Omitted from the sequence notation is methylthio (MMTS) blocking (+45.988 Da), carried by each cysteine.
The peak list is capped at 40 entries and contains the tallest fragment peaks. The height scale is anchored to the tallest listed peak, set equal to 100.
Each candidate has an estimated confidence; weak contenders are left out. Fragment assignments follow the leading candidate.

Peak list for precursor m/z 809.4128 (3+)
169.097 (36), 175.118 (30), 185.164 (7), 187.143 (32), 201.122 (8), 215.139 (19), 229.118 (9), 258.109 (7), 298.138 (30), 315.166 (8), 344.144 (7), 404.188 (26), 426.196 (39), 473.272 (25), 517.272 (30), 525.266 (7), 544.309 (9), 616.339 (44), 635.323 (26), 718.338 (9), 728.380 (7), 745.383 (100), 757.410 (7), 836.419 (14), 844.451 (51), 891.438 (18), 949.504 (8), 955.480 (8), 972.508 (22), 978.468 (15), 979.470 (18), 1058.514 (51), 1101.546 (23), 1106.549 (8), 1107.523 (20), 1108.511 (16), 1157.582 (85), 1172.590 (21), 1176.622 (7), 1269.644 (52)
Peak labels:
169.097  int PA
175.118  y1
201.122  int VE-28
229.118  int VE
258.109  int EQ
298.138  int PAE
404.188  y3
426.196  int PAEQ
517.272  y4
525.266  int PAEQV
616.339  y5
635.323  y11^2+
745.383  y6
757.410  b7
844.451  y7
955.480  b17^2+
972.508  y8
1058.514  b9
1101.546  y9
1157.582  b10
1172.590  y10
1269.644  y11
Potential peptides:
* KLLASEDWDVPAEQVEVINDR | 0.99
Mods: none
Molecular formula: C106H168N28O37
Precursor mass error: +1.7 ppm
Intensity explained: 74%
Bond coverage: 12 of 20
Precursor neutral mass: 2425.217 Da
Order taken from the database: K1-D7, W8-D9, N19-D20

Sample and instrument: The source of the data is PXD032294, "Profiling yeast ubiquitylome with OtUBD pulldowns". Taxon: Saccharomyces cerevisiae. Recorded for this sample: material: whole cell lysate, affinity pulldown eluate; medium: YPD; time: mid-exponential phase. Digestion was done with trypsin. The mass spectrometer used for acquisition was Q Exactive.